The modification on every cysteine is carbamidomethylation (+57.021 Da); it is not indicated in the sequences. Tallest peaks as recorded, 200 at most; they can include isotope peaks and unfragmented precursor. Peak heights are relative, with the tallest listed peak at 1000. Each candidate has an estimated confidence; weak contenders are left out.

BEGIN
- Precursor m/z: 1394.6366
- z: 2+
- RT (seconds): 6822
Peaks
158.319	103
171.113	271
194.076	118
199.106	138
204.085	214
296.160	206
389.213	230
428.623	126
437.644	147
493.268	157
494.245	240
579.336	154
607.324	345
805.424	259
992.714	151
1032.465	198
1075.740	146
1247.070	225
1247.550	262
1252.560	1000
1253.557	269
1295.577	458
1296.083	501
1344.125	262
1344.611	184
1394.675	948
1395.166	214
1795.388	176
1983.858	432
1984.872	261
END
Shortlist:
* TPPPPAMIPMGPAYN[+0.9840]GYPGGYPGDVDR 0.85
Modified residues: deamidation on N15; Chemical formula: C126H182N30O38S2; Precursor mass error: -3.1 ppm; Share of listed intensity explained: 63%; Bond coverage: 7 of 26; Source protein: Lipolysis-stimulated lipoprotein receptor (LSR, Q86X29); Location: 336-362; Taxon: Homo sapiens; Observed mass: 2787.259 Da; Order not shown by the fragments: P4-I8, P9-N15, G16-Y17, P18-D24, V25-R27
Annotation: a2 171.113, b2 199.106, b3 296.160, y3 389.213, internal PPPAM 494.245, internal PPPAMI 607.324, b8 805.424, y10 1032.465, y24^2 1247.070, y12 1252.560, y12 iso1 1253.557, y25^2 1295.577, y25^2 iso1 1296.083, y26^2 1344.125, y19 1983.858, y19 iso1 1984.872

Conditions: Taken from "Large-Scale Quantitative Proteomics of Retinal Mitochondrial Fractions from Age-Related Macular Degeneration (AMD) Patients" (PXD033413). Source species: Homo sapiens. Conditions of this sample: material: retinal pigment epithelium, organelle-enriched fraction; clinical group: early AMD (Minnesota Grading System stage 2). Cleavage enzyme: trypsin. Recorded on Orbitrap Fusion Lumos.